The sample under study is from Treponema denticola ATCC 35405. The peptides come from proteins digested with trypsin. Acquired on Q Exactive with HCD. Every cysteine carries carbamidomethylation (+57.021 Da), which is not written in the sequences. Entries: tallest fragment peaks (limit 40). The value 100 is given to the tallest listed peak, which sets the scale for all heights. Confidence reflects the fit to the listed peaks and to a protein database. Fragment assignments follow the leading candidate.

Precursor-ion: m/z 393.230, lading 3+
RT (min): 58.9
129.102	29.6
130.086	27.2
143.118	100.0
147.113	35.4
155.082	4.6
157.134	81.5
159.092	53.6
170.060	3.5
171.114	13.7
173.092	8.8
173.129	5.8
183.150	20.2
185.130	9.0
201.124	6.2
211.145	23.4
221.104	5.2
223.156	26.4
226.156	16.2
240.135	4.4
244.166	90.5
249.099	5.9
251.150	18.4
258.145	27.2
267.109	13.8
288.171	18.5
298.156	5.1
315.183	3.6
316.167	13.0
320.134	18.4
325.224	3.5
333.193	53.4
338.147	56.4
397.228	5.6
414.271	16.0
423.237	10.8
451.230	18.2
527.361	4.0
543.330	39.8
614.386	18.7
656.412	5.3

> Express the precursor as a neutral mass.
1176.668 Da, calculated as (m/z − 1.00728) × 3.

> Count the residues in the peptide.
The peptide has 10 residues.

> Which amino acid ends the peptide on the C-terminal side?
Lysine, written K.

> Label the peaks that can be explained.
  147.113 y1 +K
  333.193 y2 +W
  543.330 y4 +PI
  656.412 y5 +I
  185.130 b2 +AI
  129.102 y1-H2O
  130.086 y1-NH3
  315.183 y2-H2O
  316.167 y2-NH3
  157.134 a2
  320.134 internal-AEH-H2O
  338.147 internal-AEH
  451.230 internal-IAEH
  159.092 W immonium

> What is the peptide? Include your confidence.
AIAEHIPIWK
Posterior probability: 0.99

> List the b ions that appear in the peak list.
b2.